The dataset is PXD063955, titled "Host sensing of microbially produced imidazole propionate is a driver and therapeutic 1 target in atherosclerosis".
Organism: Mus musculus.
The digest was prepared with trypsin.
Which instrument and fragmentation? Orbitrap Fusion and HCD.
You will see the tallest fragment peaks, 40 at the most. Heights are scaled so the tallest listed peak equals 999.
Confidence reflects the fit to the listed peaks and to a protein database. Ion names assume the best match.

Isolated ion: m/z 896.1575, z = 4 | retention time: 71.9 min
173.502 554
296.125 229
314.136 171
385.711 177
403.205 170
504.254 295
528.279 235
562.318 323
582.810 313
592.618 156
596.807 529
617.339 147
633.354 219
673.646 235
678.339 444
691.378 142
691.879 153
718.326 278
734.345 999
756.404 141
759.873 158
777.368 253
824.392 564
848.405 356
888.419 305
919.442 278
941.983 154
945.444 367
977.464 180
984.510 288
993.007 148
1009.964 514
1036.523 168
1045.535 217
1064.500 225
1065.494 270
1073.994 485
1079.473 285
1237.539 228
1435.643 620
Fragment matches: 403.21 = y4, 504.25 = y5 +T, 617.34 = y6 +I, 777.37 = y7 +C[Carbamidomethyl], 848.41 = y8 +A, 919.44 = y9 +A, 1079.47 = y10 +C[Carbamidomethyl], 1237.54 = y12 +GT, 1435.64 = y14 +PT, 718.33 = y14^2, 562.32 = b3 +[TMTpro]-AAD, 633.35 = b4 +A, 385.71 = b5^2 +H, 984.51 = b7 +VD, 528.28 = b8^2 +A, 596.81 = b9^2 +H, 678.34 = b10^2 +Y, 759.87 = b11^2 +Y, 824.39 = b12^2 +E, 888.42 = b13^2 +Q, 592.62 = b13^3, 945.44 = b14^2 +N, 1009.96 = b15^2 +E, 673.65 = b15^3, 1073.99 = b16^2 +Q
Match: [TMTpro]-AADAHVDAHYYEQNEQPTGTC[Carbamidomethyl]AAC[Carbamidomethyl]ITGGNR
Reliability: 99%
Competing matches: none found
Calculated mass: 3580.6020 Da
Precursor error: -0.3 ppm
Explained intensity: 66%
Backbone bonds with an ion: 21 of 29
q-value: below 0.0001
Protein: Adenosine kinase (Adk, P55264)
Location: 119-148
Taxon: Mus musculus